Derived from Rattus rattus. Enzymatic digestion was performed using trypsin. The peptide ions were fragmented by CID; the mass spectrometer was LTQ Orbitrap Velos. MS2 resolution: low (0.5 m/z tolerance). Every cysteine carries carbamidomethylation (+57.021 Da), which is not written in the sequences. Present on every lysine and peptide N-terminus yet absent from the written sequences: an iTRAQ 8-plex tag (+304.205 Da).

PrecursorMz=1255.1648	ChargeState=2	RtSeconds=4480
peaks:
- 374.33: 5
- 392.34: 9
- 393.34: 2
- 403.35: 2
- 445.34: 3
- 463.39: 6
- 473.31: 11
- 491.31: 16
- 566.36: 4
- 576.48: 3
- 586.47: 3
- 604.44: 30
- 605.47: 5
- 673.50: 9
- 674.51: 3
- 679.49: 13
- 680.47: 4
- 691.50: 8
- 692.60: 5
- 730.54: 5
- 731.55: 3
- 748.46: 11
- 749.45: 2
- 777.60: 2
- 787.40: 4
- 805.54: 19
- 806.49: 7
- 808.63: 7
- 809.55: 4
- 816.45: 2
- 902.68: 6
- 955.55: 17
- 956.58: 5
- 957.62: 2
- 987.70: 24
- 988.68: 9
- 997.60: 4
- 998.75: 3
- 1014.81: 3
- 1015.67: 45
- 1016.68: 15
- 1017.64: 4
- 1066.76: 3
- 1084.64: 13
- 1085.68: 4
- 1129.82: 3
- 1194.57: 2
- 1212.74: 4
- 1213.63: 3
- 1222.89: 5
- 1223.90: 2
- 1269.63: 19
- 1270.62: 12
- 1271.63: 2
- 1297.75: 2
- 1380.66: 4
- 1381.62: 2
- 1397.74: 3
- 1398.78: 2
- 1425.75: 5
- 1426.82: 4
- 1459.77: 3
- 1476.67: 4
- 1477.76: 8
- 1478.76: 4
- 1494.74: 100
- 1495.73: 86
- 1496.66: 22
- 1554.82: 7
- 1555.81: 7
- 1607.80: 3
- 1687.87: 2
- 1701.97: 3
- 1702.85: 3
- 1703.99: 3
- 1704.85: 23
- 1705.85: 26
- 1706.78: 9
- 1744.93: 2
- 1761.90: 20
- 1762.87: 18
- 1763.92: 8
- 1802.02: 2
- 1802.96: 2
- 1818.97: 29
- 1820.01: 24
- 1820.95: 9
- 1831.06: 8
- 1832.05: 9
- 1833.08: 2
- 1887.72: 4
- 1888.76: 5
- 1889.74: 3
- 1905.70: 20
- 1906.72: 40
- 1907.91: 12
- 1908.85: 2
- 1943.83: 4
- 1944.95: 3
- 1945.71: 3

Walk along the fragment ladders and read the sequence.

Neutral mass 2508.315 Da (precursor m/z 1255.1648, 2+).

From a start of water plus a proton (19.018), the y ions read from the C-terminal end:
y(n) 403.35: +384.33 = an unassigned stretch
y(n) 566.36: +163.01 = Y
y(n) 679.49: +113.13 = L/I
y(n) 955.55: +276.06 = a gap (could be E + F, or E + M(+15.99), or L/I + Y, in either order)
y(n) 1084.64: +129.09 = E
y(n) 1269.63: +184.99 = a gap (could be A + N, or G + Q, in either order)
y(n) 1397.74: +128.11 = Q
y(n) 1494.74: +97.00 = P
y(n) 1607.80: +113.06 = L/I
y(n) 1704.85: +97.05 = P
y(n) 1761.90: +57.05 = G
y(n) 1818.97: +57.07 = G
What remains between the final y ion and the whole peptide (MH+)? 690.35 = an unassigned stretch

b-ion series, N-terminus onward, starting at 1.007 (a proton):
b1 392.34: +391.33 = S with the terminal +304.21
b2 491.31: +98.97 = V
b3 604.44: +113.13 = L/I
b4 691.50: +87.06 = S
b5 748.46: +56.96 = G
b6 805.54: +57.08 = G
b7 902.68: +97.14 = P
b8 1015.67: +112.99 = L/I
b(n) 1297.75: +282.08 = an unassigned stretch
b(n) 1425.75: +128.00 = Q
b(n) 1554.82: +129.07 = E
b(n) 1701.97: +147.15 = F
b(n) 1831.06: +129.09 = E

From b 1297.75, y 1269.63 and the neutral mass: 57.05 = G

Partial sequence: SVLSGGPLPQGQEFELY(384.33 Da). L is written for L/I.

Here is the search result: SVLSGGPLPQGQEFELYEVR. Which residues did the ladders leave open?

- EVR: calculated 384.212, observed 384.33
Peptide mass: 2508.317 Da (calculated).

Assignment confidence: firm
Peak identities: y3 +EVR at 403.35, y4 +Y at 566.36, y5 +L at 679.49, y7 +FE at 955.55, y8 +E at 1084.64, y10 +GQ at 1269.63, y11 +Q at 1397.74, y12 +P at 1494.74, y13 +L at 1607.80, y14 +P at 1704.85, y15 +G at 1761.90, y16 +G at 1818.97, b1 +S at 392.34, b2 +V at 491.31, b3 +L at 604.44, b4 +S at 691.50, b5 +G at 748.46, b6 +G at 805.54, b7 +P at 902.68, b8 +L at 1015.67, b11 +PQG at 1297.75, b12 +Q at 1425.75, b13 +E at 1554.82, b14 +F at 1701.97, b15 +E at 1831.06, y9-H2O at 1194.57, y11-NH3 at 1380.66, y12-H2O at 1476.67, y12-NH3 at 1477.76, y14-NH3 at 1687.87, y15-NH3 at 1744.93, b2-H2O at 473.31, b3-H2O at 586.47, b4-H2O at 673.50, b5-H2O at 730.54, b6-H2O at 787.40, b8-H2O at 997.60, b10-H2O at 1222.89, a2 at 463.39, a3 at 576.48, a6 at 777.60, a8 at 987.70, a15 at 1802.96, b1 iso1 at 393.34, b3 iso1 at 605.47, b4-H2O iso1 at 674.51, y5 iso1 at 680.47, b4 iso1 at 692.60, b5-H2O iso1 at 731.55, b5 iso1 at 749.45, b6 iso1 at 806.49, y7 iso1 at 956.58, b8 iso1 at 1016.68, y8 iso1 at 1085.68, b10-H2O iso1 at 1223.90, y10 iso1 at 1270.62, y11-NH3 iso1 at 1381.62, y11 iso1 at 1398.78, b12 iso1 at 1426.82, y12-NH3 iso1 at 1478.76, y12 iso1 at 1495.73, b13 iso1 at 1555.81, b14 iso1 at 1702.85, y14 iso1 at 1705.85, y15 iso1 at 1762.87, y16 iso1 at 1820.01, b15 iso1 at 1832.05